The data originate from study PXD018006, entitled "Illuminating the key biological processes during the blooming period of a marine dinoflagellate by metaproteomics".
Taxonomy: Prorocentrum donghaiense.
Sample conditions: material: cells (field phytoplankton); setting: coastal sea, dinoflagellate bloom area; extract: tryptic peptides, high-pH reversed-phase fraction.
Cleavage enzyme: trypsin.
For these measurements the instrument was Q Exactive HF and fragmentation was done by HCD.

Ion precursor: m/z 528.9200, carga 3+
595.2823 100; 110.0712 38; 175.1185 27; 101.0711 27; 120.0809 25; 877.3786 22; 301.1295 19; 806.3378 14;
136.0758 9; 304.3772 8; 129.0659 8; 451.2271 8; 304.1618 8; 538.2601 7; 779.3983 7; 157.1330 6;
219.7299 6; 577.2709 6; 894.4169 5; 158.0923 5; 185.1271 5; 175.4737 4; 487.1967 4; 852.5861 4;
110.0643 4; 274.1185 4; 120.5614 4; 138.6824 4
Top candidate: GAVYHYDAIGSFER (firm)
Molecular formula: C72H101N19O22
Precursor mass error: +0.8 ppm
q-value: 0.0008
Neutral mass: 1583.738 Da
Order taken from the database: G1-A2, V3-Y6
Explained peaks: 175.1185 (y1) | 304.1618 (y2) | 451.2271 (y3) | 538.2601 (y4) | 595.2823 (y5) | 779.3983 (y7) | 894.4169 (y8) | 129.0659 (b2) | 806.3378 (b7) | 877.3786 (b8) | 158.0923 (y1-NH3) | 577.2709 (y5-H2O) | 101.0711 (a2) | 157.1330 (internal AI-CO) | 185.1271 (internal AI) | 301.1295 (internal YH) | 110.0712 (imm. H) | 120.0809 (imm. F) | 136.0758 (imm. Y)